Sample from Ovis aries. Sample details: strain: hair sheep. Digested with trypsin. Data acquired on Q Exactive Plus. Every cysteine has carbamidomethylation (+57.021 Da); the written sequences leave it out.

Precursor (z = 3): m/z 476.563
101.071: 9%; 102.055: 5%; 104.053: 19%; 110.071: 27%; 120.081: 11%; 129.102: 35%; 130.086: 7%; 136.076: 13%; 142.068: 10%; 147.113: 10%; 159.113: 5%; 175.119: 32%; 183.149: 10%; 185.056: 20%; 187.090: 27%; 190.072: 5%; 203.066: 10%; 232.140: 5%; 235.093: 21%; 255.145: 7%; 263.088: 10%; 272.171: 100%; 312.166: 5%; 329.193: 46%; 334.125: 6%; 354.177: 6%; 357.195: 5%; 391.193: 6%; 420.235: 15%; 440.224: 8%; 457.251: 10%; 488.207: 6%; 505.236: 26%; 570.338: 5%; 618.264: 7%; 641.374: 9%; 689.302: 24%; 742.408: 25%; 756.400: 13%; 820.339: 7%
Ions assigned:
175.12: y1 +R
232.14: y2 +G
329.19: y3 +P
457.25: y4 +Q
570.34: y5 +L
641.37: y6 +A
756.40: y7 +D
312.17: y3-NH3
440.22: y4-NH3
203.07: a2
101.07: immonium Q
102.06: immonium E
Candidate sequences:
* DDPSEKDALQPGR	99%
Modifications: none; Molecular formula: C58H94N18O24; Calculated monoisotopic mass: 1426.6688 Da; Residues the ladder does not order: D1-K6